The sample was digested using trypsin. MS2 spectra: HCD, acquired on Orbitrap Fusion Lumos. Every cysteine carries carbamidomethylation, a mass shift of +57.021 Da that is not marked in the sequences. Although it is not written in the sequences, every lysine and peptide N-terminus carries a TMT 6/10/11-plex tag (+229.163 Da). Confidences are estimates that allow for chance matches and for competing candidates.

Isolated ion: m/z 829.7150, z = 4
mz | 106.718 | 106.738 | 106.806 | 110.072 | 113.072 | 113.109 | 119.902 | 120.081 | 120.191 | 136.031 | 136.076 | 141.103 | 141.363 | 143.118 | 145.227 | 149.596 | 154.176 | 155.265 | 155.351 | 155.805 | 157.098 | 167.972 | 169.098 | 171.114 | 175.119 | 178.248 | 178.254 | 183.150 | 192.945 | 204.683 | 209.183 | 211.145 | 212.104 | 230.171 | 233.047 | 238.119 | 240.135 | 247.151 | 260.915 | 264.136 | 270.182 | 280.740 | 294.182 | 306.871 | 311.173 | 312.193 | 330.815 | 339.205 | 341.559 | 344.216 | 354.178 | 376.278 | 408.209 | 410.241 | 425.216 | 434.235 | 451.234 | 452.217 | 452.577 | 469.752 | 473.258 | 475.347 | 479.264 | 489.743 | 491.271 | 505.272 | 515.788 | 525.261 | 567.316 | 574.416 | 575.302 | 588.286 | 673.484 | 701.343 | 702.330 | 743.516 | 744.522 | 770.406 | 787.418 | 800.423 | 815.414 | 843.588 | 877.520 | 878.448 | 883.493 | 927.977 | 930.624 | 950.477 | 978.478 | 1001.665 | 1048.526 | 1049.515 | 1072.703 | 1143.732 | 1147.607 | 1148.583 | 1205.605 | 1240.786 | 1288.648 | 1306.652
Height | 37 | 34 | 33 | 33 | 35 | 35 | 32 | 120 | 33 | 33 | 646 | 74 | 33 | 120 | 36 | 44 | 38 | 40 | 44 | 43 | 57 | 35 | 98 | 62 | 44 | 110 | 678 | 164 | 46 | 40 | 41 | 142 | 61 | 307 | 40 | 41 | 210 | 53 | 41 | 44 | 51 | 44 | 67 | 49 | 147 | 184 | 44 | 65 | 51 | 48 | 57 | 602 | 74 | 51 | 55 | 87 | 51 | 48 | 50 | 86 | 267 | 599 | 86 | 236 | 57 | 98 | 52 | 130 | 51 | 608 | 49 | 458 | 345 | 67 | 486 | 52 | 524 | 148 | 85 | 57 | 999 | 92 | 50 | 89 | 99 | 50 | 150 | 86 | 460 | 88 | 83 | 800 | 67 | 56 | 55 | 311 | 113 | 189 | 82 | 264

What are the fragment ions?
376.278 -> y1 +K, 475.347 -> y2 +V, 574.416 -> y3 +V, 673.484 -> y4 +V, 744.522 -> y5 +A, 843.588 -> y6 +V, 930.624 -> y7 +S, 1001.665 -> y8 +A, 1072.703 -> y9 +A, 1143.732 -> y10 +A, 1240.786 -> y11 +P, 473.258 -> b3 +GAD, 588.286 -> b4 +N(+0.98), 702.330 -> b5 +N, 815.414 -> b6 +L, 978.478 -> b7 +Y, 1049.515 -> b8 +A, 1148.583 -> b9 +V, 1205.605 -> b10 +G, 1306.652 -> b11 +T, 1288.648 -> b11-H2O, 787.418 -> a6, 950.477 -> a7, 141.103 -> int. PA-CO, 143.118 -> int. AV-CO, 157.098 -> int. VG, 169.098 -> int. PA, 171.114 -> int. AV, 183.150 -> int. PL-CO, 211.145 -> int. PL, 212.104 -> int. NP, 240.135 -> int. PAA, 270.182 -> int. VAV, 294.182 -> int. TPL-H2O, 311.173 -> int. PAAA, 312.193 -> int. TPL, 354.178 -> int. ANPA, 136.076 -> imm. Y, 230.171 -> cleaved tag

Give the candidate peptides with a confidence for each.
GADN(+0.98)NLYAVGTPLTSSVANPAAASVAVVVK (confidence 95%)

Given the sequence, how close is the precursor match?
+5.5 ppm, based on a calculated m/z of 829.7105.